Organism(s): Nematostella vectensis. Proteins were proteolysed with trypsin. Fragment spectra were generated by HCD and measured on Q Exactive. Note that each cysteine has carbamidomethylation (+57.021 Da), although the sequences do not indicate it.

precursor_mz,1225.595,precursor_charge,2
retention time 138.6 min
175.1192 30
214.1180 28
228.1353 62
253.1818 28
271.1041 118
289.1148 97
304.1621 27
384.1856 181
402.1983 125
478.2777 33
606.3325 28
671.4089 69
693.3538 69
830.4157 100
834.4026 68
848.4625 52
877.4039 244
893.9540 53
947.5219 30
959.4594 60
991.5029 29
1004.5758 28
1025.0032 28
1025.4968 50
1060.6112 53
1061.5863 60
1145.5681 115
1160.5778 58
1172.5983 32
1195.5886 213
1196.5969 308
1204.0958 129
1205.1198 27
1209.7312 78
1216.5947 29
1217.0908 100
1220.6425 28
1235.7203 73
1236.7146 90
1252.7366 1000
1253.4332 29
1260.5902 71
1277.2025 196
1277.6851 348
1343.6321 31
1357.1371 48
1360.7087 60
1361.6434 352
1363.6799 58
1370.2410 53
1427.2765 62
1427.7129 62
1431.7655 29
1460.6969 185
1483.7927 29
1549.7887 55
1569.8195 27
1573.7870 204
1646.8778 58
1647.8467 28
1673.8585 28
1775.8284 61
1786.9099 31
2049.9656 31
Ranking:
1. [Carbamyl]-SGTIFDNVLVTDSVEHAEQFAK - 90%
Molecular formula: C107H164N28O38; Calculated monoisotopic mass: 2449.1761 Da; Bond coverage: 12 of 21; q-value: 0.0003; Protein match: Calreticulin (NEMVEDRAFT_v1g61368, A7RK57); Residues: 294-315
Peak annotations:
175.1192 30 [n/a]
214.1180 28 [n/a]
228.1353 62 [n/a]
253.1818 28 [n/a]
271.1041 118 [b3-H2O]
289.1148 97 [b3]
304.1621 27 [n/a]
384.1856 181 [b4-H2O]
402.1983 125 [b4]
478.2777 33 [n/a]
606.3325 28 [n/a]
671.4089 69 [n/a]
693.3538 69 [y6]
830.4157 100 [y7]
834.4026 68 [n/a]
848.4625 52 [n/a]
877.4039 244 [b8]
893.9540 53 [y16++]
947.5219 30 [n/a]
959.4594 60 [y8]
991.5029 29 [n/a]
1004.5758 28 [n/a]
1025.0032 28 [y18++]
1025.4968 50 [y18++ M+1]
1060.6112 53 [n/a]
1061.5863 60 [n/a]
1145.5681 115 [y10]
1160.5778 58 [y21++]
1172.5983 32 [b11-H2O]
1195.5886 213 [n/a]
1196.5969 308 [n/a]
1204.0958 129 [n/a]
1205.1198 27 [n/a]
1209.7312 78 [n/a]
1216.5947 29 [precursor-H2O++]
1217.0908 100 [precursor-NH3++]
1220.6425 28 [n/a]
1235.7203 73 [n/a]
1236.7146 90 [n/a]
1252.7366 1000 [n/a]
1253.4332 29 [n/a]
1260.5902 71 [y11]
1277.2025 196 [n/a]
1277.6851 348 [n/a]
1343.6321 31 [y12-H2O]
1357.1371 48 [n/a]
1360.7087 60 [n/a]
1361.6434 352 [y12]
1363.6799 58 [n/a]
1370.2410 53 [n/a]
1427.2765 62 [n/a]
1427.7129 62 [n/a]
1431.7655 29 [n/a]
1460.6969 185 [y13]
1483.7927 29 [n/a]
1549.7887 55 [n/a]
1569.8195 27 [n/a]
1573.7870 204 [y14]
1646.8778 58 [n/a]
1647.8467 28 [n/a]
1673.8585 28 [n/a]
1775.8284 61 [n/a]
1786.9099 31 [y16]
2049.9656 31 [n/a]